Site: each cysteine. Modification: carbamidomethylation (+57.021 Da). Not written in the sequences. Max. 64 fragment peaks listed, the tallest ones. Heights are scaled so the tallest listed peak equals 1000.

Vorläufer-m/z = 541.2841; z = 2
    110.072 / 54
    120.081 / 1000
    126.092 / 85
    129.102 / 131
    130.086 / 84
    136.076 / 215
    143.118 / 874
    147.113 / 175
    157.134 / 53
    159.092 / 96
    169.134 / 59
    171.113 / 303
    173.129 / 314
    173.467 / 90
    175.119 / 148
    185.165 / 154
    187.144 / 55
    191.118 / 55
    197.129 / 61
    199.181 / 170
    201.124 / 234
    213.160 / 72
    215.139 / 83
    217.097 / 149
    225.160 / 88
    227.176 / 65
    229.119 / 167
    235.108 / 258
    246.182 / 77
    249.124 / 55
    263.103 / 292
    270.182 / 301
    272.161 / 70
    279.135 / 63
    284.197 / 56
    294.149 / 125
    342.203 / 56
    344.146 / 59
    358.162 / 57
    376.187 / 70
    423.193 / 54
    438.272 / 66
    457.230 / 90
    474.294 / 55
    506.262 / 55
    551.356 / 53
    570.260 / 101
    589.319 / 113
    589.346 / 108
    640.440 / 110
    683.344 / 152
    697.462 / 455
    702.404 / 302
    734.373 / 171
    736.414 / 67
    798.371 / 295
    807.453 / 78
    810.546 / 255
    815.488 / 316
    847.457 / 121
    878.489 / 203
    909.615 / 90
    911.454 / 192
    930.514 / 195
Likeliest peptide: GIIDLFEM(ox)K (high)
Molecular formula: C49H80N10O15S; Theoretical neutral mass: 1080.5525 Da; Matched intensity: 39%; Cleavages seen: 7 of 8; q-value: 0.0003; Precursor neutral mass: 1080.554 Da; Residues whose order the peaks leave open: G1-I2
Peaks accounted for:
  147.113 y1
  294.149 y2
  423.193 y3
  570.260 y4
  683.344 y5
  798.371 y6
  911.454 y7
  171.113 b2
  284.197 b3
  129.102 y1-H2O
  130.086 y1-NH3
  506.262 y4-CH4SO
  734.373 y6-CH4SO
  847.457 y7-CH4SO
  143.118 a2
  342.203 int. IID
  376.187 int. DLF
  120.081 F immonium

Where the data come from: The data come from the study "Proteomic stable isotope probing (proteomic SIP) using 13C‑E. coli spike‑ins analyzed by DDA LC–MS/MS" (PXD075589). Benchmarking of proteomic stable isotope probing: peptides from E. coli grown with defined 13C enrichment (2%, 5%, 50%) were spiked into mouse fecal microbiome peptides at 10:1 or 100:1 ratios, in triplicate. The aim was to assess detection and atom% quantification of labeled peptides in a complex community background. Sample conditions: organism: mouse gut microbiome with Escherichia coli spike-in; material: feces peptides spiked with E. coli peptides; treatment: 13C-labeled E. coli peptide spike-in; dose: 2 atom% 13C. The protein sample was treated with trypsin for digestion. Which instrument and fragmentation? Orbitrap Fusion and HCD.